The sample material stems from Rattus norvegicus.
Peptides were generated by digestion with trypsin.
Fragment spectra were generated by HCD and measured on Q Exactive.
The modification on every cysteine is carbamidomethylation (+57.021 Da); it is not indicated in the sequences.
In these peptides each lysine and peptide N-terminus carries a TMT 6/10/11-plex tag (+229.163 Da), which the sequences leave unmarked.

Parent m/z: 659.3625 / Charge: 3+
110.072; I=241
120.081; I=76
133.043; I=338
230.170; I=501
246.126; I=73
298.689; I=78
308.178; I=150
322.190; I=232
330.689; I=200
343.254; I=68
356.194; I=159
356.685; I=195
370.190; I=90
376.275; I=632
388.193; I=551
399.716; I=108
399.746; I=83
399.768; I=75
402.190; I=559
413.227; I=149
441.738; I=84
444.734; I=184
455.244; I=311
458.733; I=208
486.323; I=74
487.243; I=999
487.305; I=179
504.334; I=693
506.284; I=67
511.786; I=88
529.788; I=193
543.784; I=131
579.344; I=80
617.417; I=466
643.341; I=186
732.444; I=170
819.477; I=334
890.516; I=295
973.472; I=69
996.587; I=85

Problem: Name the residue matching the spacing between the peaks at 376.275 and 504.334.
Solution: Observed difference: 128.059. Matching residue: glutamine (Q). Residue mass: 128.059.

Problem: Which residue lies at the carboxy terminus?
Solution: Lysine [K].

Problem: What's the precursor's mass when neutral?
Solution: (m/z − 1.00728) × 3 = 1975.066 Da.

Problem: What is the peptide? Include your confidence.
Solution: IM(+31.99)HCLGLASDIQK
Confidence: 90%

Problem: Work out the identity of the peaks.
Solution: 376.275 y1, 504.334 y2, 617.417 y3, 732.444 y4, 819.477 y5, 890.516 y6, 343.254 b1, 506.284 b2, 643.341 b3, 402.190 b4²⁺, 458.733 b5²⁺, 973.472 b6, 487.243 b6²⁺, 543.784 b7²⁺, 486.323 y2-H2O, 487.305 y2-NH3, 110.072 immonium H, 133.043 immonium C(cam), 230.170 whole tag

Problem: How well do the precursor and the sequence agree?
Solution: That is an error of +1.0 ppm, since the calculated m/z is 659.3618.

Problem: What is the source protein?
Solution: Biliverdin reductase A (Blvra, P46844), residues 277 to 289.

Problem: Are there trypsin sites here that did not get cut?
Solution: None.